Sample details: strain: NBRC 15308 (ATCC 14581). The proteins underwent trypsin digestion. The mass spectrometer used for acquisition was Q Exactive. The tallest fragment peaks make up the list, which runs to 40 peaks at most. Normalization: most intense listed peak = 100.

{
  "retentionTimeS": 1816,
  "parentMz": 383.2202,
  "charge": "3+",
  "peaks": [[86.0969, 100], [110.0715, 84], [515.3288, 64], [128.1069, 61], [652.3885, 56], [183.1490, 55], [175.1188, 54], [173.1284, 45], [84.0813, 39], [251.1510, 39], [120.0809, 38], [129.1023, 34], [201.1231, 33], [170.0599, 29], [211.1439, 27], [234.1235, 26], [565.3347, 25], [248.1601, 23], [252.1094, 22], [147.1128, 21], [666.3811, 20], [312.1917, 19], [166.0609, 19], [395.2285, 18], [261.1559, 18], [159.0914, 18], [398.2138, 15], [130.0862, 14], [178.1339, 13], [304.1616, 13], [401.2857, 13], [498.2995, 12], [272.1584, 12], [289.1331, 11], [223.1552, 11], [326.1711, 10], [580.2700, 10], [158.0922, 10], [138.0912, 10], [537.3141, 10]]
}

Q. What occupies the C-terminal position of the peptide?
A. Lysine (K)

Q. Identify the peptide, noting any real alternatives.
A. PLTPLDIHNK
Conf.: 99%

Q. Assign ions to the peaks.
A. 84.0813 K-NH3 immonium; 86.0969 L/I immonium; 110.0715 H immonium; 129.1023 y1-H2O; 130.0862 y1-NH3; 147.1128 y1; 183.1490 a2; 211.1439 b2; 261.1559 y2; 312.1917 b3; 326.1711 internal-PLD; 398.2138 y3